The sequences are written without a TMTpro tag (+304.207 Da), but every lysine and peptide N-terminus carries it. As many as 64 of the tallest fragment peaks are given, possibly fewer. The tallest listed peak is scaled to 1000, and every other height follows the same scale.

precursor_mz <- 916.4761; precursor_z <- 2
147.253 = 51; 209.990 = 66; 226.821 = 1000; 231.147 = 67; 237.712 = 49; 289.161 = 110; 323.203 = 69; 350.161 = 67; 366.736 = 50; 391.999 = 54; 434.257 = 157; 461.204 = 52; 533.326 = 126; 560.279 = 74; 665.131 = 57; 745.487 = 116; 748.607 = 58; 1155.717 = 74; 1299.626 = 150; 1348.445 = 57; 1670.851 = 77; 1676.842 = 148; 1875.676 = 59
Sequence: EVPGVQLTNEGDNR, probability 90%
Mods: only the fixed ones | Error: -1.1 ppm | Bonds covered: 4 of 13
Assigned peaks: 289.16 -> y2, 434.26 -> b1, 461.20 -> y4, 533.33 -> b2, 1299.63 -> y12

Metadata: The digestion used trypsin. The instrument in this experiment was Orbitrap Fusion Lumos.